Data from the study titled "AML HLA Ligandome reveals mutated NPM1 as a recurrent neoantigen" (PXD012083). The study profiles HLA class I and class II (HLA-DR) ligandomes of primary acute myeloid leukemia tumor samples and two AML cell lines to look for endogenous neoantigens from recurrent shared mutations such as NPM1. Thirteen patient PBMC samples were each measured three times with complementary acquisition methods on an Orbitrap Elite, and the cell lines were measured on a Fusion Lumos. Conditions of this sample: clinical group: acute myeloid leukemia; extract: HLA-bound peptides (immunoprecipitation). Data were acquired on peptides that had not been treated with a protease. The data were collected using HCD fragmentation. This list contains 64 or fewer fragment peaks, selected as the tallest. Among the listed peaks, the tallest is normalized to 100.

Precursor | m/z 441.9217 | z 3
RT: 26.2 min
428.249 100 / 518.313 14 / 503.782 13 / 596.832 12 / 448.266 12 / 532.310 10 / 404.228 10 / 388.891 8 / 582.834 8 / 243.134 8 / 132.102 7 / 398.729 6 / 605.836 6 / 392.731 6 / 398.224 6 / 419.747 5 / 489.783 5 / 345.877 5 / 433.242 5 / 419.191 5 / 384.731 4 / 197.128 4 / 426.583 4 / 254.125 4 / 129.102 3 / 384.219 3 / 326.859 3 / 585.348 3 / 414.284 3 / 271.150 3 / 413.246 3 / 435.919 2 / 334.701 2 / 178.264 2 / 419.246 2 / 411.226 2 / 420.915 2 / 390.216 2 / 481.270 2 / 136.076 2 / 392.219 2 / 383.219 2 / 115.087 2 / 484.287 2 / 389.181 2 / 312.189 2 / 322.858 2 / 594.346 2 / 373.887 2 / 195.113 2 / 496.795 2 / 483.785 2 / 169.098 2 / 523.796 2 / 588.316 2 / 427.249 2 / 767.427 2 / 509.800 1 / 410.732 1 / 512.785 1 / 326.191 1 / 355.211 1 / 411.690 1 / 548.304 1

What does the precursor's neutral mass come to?
In daltons, 1322.743, from (m/z − 1.00728) × 3.

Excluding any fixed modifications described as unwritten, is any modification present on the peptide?
No.

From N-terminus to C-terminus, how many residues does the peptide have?
Residues: 12.

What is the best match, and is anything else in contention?
NRVPRSGKPAEL, high, 99%

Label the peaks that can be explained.
132.102 [y1]; 243.134 [y2-H2O]; 254.125 [b2-NH3]; 271.150 [b2]; 312.189 [b5^2]; 384.219 [b7^2]; 411.226 [y4-H2O]; 435.919 [parent-H2O^3]; 448.266 [b8^2]; 496.795 [b9^2]; 523.796 [b10-NH3^2]; 532.310 [b10^2]; 588.316 [b11-NH3^2]; 596.832 [b11^2]; 767.427 [b7]

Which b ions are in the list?
b2, b5, b7, b8, b9, b10 and b11.

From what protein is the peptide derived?
Transketolase (TKT, P29401), residues 590 to 601.

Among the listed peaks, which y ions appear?
y1.

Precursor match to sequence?
Since the calculated m/z is 441.9212, the error works out to +1.0 ppm.